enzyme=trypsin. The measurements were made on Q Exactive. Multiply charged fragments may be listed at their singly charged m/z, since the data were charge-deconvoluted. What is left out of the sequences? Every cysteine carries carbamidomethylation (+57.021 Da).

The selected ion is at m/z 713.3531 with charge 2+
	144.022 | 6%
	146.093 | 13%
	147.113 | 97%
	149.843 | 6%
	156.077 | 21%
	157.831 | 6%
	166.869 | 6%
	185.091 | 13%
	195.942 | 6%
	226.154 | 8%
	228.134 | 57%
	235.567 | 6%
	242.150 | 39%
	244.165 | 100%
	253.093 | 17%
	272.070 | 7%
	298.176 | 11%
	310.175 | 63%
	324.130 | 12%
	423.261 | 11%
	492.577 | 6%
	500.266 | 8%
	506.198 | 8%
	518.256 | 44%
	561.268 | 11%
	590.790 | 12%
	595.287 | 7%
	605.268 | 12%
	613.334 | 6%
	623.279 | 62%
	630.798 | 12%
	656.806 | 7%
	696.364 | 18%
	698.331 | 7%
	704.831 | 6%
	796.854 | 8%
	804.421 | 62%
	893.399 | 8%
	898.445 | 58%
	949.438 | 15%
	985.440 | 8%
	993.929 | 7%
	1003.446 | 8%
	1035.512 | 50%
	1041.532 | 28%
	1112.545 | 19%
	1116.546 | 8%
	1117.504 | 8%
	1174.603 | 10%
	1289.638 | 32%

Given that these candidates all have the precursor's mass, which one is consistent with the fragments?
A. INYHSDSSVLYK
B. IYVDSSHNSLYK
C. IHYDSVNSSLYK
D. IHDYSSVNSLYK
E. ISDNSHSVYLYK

The peptide is INYHSDSSVLYK (A).

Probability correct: 0.99
Peaks accounted for: y1 at 147.113, b2 at 228.134, y2 at 310.175, y3 at 423.261, y9^2 at 518.256, y10-18^2 at 590.790, y11^2 at 656.806, prec-17^2 at 704.831, y8 at 898.445, b9-18 at 985.440, b9 at 1003.446, y9 at 1035.512, b10 at 1116.546